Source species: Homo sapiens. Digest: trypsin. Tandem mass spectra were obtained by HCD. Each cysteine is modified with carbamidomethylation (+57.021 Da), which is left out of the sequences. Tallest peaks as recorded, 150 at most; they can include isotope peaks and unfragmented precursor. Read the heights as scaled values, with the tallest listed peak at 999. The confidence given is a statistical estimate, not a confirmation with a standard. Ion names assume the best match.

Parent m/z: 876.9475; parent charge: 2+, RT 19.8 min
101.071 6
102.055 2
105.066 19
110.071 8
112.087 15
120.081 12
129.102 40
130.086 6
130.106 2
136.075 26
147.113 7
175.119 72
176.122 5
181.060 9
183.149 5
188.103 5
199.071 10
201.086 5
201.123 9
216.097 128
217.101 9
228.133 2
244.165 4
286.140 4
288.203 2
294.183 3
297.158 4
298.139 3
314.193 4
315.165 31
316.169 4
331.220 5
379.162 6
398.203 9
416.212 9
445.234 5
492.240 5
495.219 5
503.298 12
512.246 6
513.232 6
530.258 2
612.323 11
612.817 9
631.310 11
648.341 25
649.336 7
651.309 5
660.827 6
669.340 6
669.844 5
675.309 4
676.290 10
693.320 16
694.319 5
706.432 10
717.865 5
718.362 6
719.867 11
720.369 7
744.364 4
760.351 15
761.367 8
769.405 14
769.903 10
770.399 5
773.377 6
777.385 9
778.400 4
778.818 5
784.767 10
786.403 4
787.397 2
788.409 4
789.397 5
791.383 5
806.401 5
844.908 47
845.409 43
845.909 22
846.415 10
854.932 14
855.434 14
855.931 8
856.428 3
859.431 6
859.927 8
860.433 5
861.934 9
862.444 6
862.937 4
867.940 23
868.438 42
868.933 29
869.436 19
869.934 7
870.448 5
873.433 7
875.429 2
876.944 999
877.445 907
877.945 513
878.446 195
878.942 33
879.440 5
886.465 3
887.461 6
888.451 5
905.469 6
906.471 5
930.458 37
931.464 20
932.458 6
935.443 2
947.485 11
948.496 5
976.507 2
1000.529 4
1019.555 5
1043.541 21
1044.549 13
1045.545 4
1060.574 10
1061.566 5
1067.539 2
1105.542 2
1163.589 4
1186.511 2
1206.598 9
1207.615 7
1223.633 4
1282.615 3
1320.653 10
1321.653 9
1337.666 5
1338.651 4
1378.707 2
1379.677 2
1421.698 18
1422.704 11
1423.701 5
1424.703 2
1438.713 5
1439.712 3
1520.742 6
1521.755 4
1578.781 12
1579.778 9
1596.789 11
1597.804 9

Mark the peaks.
y1 = 175.119, y2 = 331.220, y4 = 648.341, y5 = 777.385, y7 = 947.485, y8 = 1060.574, y9 = 1223.633, y9++ = 612.323, y10 = 1337.666, y10++ = 669.340, y11 = 1438.713, y11++ = 719.867, y12++ = 769.405, b2 = 216.097, b3 = 315.165, b4 = 416.212, b5 = 530.258, b6 = 693.320, b7 = 806.401, b9 = 976.507, b10 = 1105.542, b13 = 1578.781, y2-NH3 = 314.193, y3-NH3 = 445.234, y4-NH3 = 631.310, y5-NH3 = 760.351, y6-NH3 = 873.433, y7-NH3 = 930.458, y8-NH3 = 1043.541, y9-NH3 = 1206.598, y10-NH3 = 1320.653, y10-NH3++ = 660.827, y11-NH3 = 1421.698, y12-NH3 = 1520.742, b2-NH3 = 199.071, b3-H2O = 297.158, b3-NH3 = 298.139, b4-H2O = 398.203, b5-H2O = 512.246, b5-NH3 = 513.232, b6-H2O = 675.309, b6-NH3 = 676.290, b7-H2O = 788.409, a2 = 188.103, precursor-H2O++ = 867.940, precursor-NH3++ = 868.438, precursor++ = 876.944, int(VT) = 201.123, int(QV) = 228.133, int(TNY) = 379.162, imm. Q = 101.071, imm. E = 102.055, imm. R-NH3 = 112.087, imm. Y = 136.075, y1 isotope = 176.122, b2 isotope = 217.101, b3 isotope = 316.169, y10++ isotope = 669.844, b6 isotope = 694.319, y11++ isotope = 720.369, y12++ isotope = 769.903, y12++ 2nd isotope = 770.399, precursor-NH3++ isotope = 868.933, precursor-NH3++ 2nd isotope = 869.436, precursor-NH3++ 3rd isotope = 869.934, precursor++ isotope = 877.445, precursor++ 2nd isotope = 877.945, precursor++ 3rd isotope = 878.446, y7-NH3 isotope = 931.464, y7 isotope = 948.496, y8-NH3 isotope = 1044.549, y8-NH3 2nd isotope = 1045.545, y10-NH3 isotope = 1321.653, y11-NH3 isotope = 1422.704, y11-NH3 2nd isotope = 1423.701, y11-NH3 3rd isotope = 1424.703, y11 isotope = 1439.712, y12-NH3 isotope = 1521.755, b13 isotope = 1579.778

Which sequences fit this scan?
{"SQVTNYLGIEWMRR": 0.99}